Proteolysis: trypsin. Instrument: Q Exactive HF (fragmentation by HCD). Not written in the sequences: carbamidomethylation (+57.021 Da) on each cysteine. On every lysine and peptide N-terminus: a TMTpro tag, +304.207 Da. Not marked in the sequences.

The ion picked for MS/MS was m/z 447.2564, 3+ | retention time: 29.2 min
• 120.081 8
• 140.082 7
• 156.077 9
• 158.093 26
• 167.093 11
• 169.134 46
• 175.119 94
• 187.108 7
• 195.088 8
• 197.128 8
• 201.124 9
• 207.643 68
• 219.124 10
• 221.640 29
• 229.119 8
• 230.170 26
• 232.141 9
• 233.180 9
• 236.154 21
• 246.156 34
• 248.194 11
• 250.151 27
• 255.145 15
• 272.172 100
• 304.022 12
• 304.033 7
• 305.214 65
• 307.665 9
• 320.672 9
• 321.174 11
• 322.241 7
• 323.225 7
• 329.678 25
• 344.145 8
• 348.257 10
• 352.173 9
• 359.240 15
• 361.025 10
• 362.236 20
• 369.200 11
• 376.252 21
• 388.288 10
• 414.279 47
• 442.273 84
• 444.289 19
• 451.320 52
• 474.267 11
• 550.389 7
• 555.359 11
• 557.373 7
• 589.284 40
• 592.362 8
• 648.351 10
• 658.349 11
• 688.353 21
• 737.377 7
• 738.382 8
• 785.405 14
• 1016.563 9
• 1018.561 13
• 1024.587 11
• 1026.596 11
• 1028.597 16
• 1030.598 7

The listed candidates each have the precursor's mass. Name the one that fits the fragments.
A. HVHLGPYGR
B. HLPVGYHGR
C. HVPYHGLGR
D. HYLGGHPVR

HLPVGYHGR, option B. Counting the matched b and y ions gives 4 for A, 9 for B, 4 for C and 3 for D.

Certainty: 99%
Interpreted peaks:
* 175.119 = y1
* 442.273 = b1
* 305.214 = tag ion
* 414.279 = a1
* 589.284 = y5
* 221.640 = b1 2+
* 158.093 = y1-NH3
* 688.353 = y6
* 785.405 = y7
* 555.359 = b2
* 369.200 = y3
* 352.173 = y3-NH3
* 232.141 = y2